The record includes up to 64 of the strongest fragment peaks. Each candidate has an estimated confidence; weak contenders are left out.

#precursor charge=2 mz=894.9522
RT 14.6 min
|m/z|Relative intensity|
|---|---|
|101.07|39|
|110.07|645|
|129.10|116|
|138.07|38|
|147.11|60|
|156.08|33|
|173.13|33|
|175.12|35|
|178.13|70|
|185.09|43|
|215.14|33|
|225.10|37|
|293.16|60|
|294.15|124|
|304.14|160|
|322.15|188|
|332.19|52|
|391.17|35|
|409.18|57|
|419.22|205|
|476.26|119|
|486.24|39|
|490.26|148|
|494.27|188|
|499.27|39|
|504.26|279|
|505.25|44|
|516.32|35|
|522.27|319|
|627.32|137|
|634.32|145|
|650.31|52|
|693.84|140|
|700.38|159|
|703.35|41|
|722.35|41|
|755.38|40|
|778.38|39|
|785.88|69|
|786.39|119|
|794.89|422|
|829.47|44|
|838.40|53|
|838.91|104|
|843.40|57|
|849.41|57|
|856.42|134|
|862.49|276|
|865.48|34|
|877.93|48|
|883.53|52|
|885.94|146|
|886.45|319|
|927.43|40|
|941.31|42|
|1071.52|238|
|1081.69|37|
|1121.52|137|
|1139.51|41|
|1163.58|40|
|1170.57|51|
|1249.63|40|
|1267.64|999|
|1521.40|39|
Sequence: LSPSHPVSQTQHASGQK, 99%
Mods: none
Chemical formula: C75H121N25O26
Monoisotopic mass: 1787.8915 Da
From protein: Rhomboid domain-containing protein 2 (RHBDD2, Q6NTF9)
Protein positions: 263-279
Precursor neutral mass: 1787.890 Da
Order not fixed by the main ion series: P3-H5, P6-V7, S8-Q9, G15-Q16
Annotated peaks: 147.11 is y1 | 332.19 is y3 | 419.22 is y4 | 490.26 is y5 | 627.32 is y6 | 755.38 is y7 | 856.42 is y8 | 1071.52 is y10 | 1267.64 is y12 | 634.32 is y12^2 | 794.89 is y15^2 | 838.40 is y16^2 | 522.27 is b5 | 129.10 is y1-H2O | 1249.63 is y12-H2O | 693.84 is y13-H2O^2 | 786.39 is y15-NH3^2 | 504.26 is b5-H2O | 700.38 is b7-H2O | 173.13 is a2 | 494.27 is a5 | 885.94 is prec-H2O^2 | 886.45 is prec-NH3^2 | 185.09 is int(SP) | 225.10 is int(SH) | 304.14 is int(PSH-H2O) | 322.15 is int(PSH) | 409.18 is int(SPSH) | 101.07 is immonium Q | 110.07 is immonium H

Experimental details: This sample is of Homo sapiens origin. The sample: run type: fraction series; strain: MHCC97H; material: cells; health: hepatocellular carcinoma; method: Q Exactive, data-dependent LC-MS/MS. Dissociation method: HCD.